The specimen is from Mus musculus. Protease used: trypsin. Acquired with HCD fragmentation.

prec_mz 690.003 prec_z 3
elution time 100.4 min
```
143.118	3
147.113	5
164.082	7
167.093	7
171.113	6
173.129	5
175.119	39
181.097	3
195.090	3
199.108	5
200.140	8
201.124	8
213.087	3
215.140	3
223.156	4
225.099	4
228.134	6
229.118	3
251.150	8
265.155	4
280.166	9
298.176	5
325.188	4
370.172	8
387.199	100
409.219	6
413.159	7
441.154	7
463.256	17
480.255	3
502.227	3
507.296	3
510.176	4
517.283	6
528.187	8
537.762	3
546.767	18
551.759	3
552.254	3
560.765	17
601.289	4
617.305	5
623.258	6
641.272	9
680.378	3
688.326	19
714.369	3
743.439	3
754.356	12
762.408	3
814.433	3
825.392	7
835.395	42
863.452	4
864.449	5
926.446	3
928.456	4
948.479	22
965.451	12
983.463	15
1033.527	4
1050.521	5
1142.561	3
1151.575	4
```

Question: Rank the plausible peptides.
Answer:
- N[Deamidated]GMHSLIATGHLFSVDPDR (prob. 98%)

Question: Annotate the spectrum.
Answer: 387.199 y3 | 835.395 y7 | 175.119 y1 | 948.479 y8 | 688.326 y6 | 560.765 b11++ | 983.463 b10 | 965.451 b10-H2O | 754.356 b7 | 641.272 b6 | 370.172 y3-NH3 | 251.150 int HL | 201.124 int SL | 528.187 b5 | 167.093 int GH-CO | 825.392 b8 | 413.159 a4 | 441.154 b4 | 409.219 int TGHL | 623.258 b6-H2O | 617.305 b12++ | 173.129 int SL-CO | 510.176 b5-H2O | 223.156 int HL-CO | 225.099 int HS | 601.289 y5 | 814.433 y15++ | 195.090 int GH | 213.087 int DP | 1142.561 y10 | 926.446 b9 | 502.227 y4 | 552.254 b11-NH3++ | 714.369 y13++ | 551.759 b11-H2O++

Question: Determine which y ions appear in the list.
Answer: y1, y3, y4, y5, y6, y7, y8, y10, y13 and y15.

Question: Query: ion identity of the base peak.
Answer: The peak at m/z 387.199 is y3: the last 3 residues (PDR), charge 1+.

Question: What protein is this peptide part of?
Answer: Pre-rRNA-processing protein TSR1 homolog (Tsr1, Q5SWD9), residues 672 to 690.

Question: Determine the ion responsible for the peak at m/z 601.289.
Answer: Identity of m/z 601.289: y5 - the last 5 residues (VDPDR), charge 1+.